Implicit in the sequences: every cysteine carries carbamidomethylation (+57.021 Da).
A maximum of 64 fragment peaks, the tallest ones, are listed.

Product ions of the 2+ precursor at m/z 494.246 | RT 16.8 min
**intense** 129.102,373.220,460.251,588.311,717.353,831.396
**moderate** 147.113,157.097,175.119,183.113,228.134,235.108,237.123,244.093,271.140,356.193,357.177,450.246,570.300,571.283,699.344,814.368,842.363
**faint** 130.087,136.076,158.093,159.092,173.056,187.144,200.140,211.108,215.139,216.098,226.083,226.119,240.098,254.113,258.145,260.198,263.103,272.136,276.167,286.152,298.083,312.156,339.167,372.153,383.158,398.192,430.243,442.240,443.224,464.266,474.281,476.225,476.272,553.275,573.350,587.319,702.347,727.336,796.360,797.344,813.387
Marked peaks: 129.102 (a1), 157.097 (b1), 158.093 (y1-NH3), 175.119 (y1), 216.098 (QS internal), 226.083 (NE-H2O internal), 244.093 (NE internal), 254.113 (b2-NH3), 271.140 (b2), 276.167 (y2), 356.193 (y3-NH3), 372.153 (NEQ internal), 373.220 (y3), 383.158 (b3-NH3), 442.240 (y4-H2O), 443.224 (y4-NH3), 460.251 (y4), 570.300 (y5-H2O), 571.283 (y5-NH3), 588.311 (y5), 699.344 (y6-H2O), 717.353 (y6), 814.368 (y7-NH3), 831.396 (y7)
Candidate sequences:
* [+43.0058]-LNEQSPTR	very strong, 99%
Formula: C39H66N14O16
Explained intensity: 70%
Cleavages seen: 7 of 7
Taxon: Homo sapiens
Precursor neutral mass: 986.477 Da
Order not shown by the fragments: none

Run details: Derived from Homo sapiens. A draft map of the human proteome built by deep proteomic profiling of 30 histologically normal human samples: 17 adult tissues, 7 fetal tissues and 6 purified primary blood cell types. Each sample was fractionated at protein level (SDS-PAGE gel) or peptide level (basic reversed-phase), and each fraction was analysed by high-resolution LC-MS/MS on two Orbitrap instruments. Cleavage enzyme: trypsin. The data were collected using HCD fragmentation.